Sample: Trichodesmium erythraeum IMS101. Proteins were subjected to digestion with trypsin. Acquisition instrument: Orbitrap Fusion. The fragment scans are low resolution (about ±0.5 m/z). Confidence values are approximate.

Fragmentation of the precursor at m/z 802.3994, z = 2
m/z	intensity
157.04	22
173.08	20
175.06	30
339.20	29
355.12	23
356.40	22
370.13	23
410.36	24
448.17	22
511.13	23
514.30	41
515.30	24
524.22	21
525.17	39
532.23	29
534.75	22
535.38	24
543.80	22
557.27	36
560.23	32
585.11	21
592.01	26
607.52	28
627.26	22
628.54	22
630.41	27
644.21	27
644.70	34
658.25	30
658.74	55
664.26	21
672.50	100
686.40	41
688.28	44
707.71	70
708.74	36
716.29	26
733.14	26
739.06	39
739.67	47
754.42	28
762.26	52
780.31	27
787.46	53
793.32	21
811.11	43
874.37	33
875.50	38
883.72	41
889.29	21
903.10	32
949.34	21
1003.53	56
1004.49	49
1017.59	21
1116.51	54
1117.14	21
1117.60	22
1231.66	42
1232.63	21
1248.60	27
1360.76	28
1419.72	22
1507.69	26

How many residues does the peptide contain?
Residues: 15.

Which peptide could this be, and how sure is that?
PSTSDLESVQGSIQR
Certainty: 99%

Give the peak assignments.
157.04 = a2 or y1-18; 175.06 = y1; 355.12 = b4-18; 560.23 = y5; 688.28 = y6; 787.46 = y7; 793.32 = precursor-18(2+); 874.37 = y8; 1003.53 = y9; 1116.51 = y10; 1231.66 = y11; 1232.63 = y11+i; 1419.72 = y13

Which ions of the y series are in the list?
y1, y5, y6, y7, y8, y9, y10, y11 and y13.

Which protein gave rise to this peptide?
Phycobilisome protein (Tery_0996, Q117F0), residues 19 to 33.